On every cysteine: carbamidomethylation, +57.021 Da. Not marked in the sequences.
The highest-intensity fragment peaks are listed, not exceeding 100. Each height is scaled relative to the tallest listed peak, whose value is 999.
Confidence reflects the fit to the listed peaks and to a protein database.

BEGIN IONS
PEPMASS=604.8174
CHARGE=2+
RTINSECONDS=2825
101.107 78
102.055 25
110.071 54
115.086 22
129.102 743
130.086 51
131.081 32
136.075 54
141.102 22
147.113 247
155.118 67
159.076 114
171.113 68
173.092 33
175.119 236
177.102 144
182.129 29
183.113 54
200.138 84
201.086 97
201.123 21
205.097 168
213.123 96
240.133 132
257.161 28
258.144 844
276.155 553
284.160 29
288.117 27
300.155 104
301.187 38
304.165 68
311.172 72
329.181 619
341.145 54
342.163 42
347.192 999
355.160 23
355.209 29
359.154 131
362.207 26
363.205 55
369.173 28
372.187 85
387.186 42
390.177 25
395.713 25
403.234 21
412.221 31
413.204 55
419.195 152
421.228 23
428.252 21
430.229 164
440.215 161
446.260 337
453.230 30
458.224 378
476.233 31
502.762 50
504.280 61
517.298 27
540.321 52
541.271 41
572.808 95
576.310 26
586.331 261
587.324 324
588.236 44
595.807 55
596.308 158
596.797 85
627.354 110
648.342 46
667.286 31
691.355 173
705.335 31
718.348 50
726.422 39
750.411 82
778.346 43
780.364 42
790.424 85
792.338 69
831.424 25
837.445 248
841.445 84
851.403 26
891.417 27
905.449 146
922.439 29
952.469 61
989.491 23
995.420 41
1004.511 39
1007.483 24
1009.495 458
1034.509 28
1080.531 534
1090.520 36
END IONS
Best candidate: KAGDSFVTVER
Assignment confidence: 0.99
Modifications: none
Molecular formula: C52H85N15O18
Error: +0.5 ppm
Share of listed intensity explained: 21%
Cleavages seen: 9 of 10
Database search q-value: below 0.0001
Residues whose order the peaks leave open: F6-V7
Ions assigned: 1080.531 = y10; 1009.495 = y9; 837.445 = y7; 175.119 = y1; 596.308 = p-NH3(2+); 240.133 = b3-NH3; 372.187 = b4; 200.138 = b2; 750.411 = y6; 101.107 = a1; 304.165 = y2; 504.280 = y4; 952.469 = y8; 595.807 = p-H2O(2+); 183.113 = b2-NH3; 182.129 = b2-H2O; 1034.509 = b10; 257.161 = b3; 102.055 = imm E; 355.160 = b4-NH3; 403.234 = y3
Likely interfering peptide: GFVDVSGKPM[Oxidation]R [z=2] - 205.097 = b2; 419.195 = b4; 691.355 = y6; 790.424 = y7; 905.449 = y8

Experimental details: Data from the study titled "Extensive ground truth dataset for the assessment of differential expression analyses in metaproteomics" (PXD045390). The peptides come from proteins digested with trypsin. MS2 spectra: HCD, acquired on Orbitrap Exploris 480.